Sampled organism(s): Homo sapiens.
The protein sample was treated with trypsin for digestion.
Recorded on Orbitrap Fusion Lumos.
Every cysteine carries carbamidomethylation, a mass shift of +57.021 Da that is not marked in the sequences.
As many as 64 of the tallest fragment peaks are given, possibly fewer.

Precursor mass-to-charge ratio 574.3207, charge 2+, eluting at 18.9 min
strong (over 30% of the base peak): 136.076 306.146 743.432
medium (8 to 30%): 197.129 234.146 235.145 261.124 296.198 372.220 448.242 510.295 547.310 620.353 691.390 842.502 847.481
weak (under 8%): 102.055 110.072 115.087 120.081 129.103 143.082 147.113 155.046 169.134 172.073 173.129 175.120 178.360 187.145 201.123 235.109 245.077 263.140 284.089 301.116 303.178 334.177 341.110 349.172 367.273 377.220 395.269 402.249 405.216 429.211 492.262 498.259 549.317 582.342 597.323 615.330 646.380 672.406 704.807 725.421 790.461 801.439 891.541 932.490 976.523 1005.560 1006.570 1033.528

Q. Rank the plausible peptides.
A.
1. AAYVPVVVDSK, near certain

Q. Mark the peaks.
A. {"115.087": "a2", "129.103": "y1-H2O", "136.076": "Y immonium", "143.082": "b2", "147.113": "y1", "169.134": "internal VP-CO", "197.129": "internal VP", "234.146": "y2", "235.109": "internal AY", "235.145": "internal YV-CO", "263.140": "internal YV", "296.198": "internal VPV", "306.146": "b3", "334.177": "internal AYV", "349.172": "y3", "372.220": "y7²⁺", "377.220": "a4", "395.269": "internal VPVV", "405.216": "b4", "448.242": "y4", "510.295": "internal PVVVD", "547.310": "y5", "597.323": "internal PVVVDS", "646.380": "y6", "725.421": "y7-H2O", "743.432": "y7", "842.502": "y8", "1005.560": "y9", "1006.570": "y9 M+1"}

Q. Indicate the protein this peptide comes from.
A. Ciliary microtubule inner protein 3 (CIMIP3, X6R8D5), residues 44 to 54.

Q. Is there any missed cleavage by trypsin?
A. No site was missed.

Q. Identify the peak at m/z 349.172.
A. m/z 349.172 is assigned as y3, that is, the last 3 residues (DSK), charge 1+.

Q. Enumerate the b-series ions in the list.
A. b2, b3 and b4.